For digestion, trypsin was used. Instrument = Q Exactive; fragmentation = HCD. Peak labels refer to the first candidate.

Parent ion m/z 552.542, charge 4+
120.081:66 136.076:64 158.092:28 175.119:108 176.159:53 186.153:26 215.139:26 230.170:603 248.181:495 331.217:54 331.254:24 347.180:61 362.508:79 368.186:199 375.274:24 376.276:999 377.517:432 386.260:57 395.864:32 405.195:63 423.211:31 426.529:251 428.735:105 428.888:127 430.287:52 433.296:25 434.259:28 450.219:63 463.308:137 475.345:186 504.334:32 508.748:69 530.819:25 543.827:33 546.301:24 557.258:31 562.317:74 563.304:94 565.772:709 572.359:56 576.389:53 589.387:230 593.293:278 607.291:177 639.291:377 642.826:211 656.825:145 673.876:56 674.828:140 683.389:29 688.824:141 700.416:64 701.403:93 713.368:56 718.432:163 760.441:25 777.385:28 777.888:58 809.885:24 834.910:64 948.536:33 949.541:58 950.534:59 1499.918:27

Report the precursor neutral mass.
From (m/z − 1.00728) × 4 we get 2206.139 Da.

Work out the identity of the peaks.
376.276 = y1, 565.772 = b7^2, 230.170 = whole tag, 377.517 = b7^3, 639.291 = b8^2, 426.529 = b8^3, 589.387 = y3, 475.345 = y2, 718.432 = y4, 688.824 = b9^2, 428.735 = b5^2, 563.304 = b3, 508.748 = b6^2, 120.081 = F immonium, 700.416 = y4-18, 572.359 = y3-17, 557.258 = b7-17^2, 809.885 = b11^2

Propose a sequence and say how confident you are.
  [TMT6plex]-AFDRHC[Carbamidomethyl]NM[Oxidation]VLENVK[TMT6plex]	confident

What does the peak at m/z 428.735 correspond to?
mz=428.735; ion=b5^2; description=the first 5 residues (AFDRH), charge 2+

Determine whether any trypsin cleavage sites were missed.
Missed cleavages: 1; C-terminal to R4.

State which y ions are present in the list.
y1, y2, y3 and y4.

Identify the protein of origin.
Small nuclear ribonucleoprotein Sm D2 (SNRPD2, P62316), residues 58 to 71.